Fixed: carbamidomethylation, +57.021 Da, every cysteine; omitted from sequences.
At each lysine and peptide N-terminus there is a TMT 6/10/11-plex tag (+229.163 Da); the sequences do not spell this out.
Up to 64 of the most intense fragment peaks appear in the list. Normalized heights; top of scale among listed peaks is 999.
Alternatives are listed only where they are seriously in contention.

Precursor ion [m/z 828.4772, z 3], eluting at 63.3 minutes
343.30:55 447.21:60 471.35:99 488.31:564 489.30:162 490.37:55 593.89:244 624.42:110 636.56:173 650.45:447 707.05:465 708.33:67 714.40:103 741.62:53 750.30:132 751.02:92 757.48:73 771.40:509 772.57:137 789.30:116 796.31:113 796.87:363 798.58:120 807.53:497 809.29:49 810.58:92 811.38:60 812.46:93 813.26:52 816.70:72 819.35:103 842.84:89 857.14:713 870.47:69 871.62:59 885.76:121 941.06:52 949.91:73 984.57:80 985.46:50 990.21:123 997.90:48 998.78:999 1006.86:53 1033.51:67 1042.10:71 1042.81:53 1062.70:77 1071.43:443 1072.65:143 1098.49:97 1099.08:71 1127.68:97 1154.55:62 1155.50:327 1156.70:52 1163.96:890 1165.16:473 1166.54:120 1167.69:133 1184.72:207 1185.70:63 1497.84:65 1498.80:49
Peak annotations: {"y4": 488.31, "y7": 771.40, "y8": 870.47, "y9": 984.57, "y11": 1184.72, "y14^2+": 885.76, "y15^2+": 949.91, "b1": 343.30, "b2": 471.35, "b4": 714.40, "b6^2+": 593.89, "b7^2+": 650.45, "b8^2+": 707.05, "b9^2+": 750.30, "b10^2+": 807.53, "b11^2+": 857.14, "b14^2+": 998.78, "b15^2+": 1042.10, "b16^2+": 1098.49, "b17^2+": 1155.50, "y11-H2O": 1166.54, "y11-NH3": 1167.69, "b5-NH3": 812.46, "b9-H2O^2+": 741.62, "b10-H2O^2+": 798.58, "y10 or y17^2+": 1071.43, "y4 isotope": 489.30, "y7 isotope": 772.57, "y9 isotope": 985.46, "y11 isotope": 1185.70}
Putative peptide: LQNEDKIISNVPADSLIR, 99%
Theoretical neutral mass: 2482.4161 Da
Cleavages seen: 14 of 17
From protein: Tyrosine-protein kinase BAZ1B (Baz1b, Q9Z277)
Organism: Mus musculus
Precursor neutral mass: 2482.410 Da
Order taken from the database: D5-K6, P12-D14

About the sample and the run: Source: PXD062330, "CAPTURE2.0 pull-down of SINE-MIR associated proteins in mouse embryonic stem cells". The sample originates from Mus musculus. Sample conditions: strain: embryonic stem cells; material: cells; extract: CAPTURE2.0 biotin pull-down (biotinylated dCas9 with MIR-targeting sgRNAs). Digestion: trypsin. How were the spectra acquired? On Orbitrap Eclipse, using CID. Fragment tolerance: 0.5 m/z.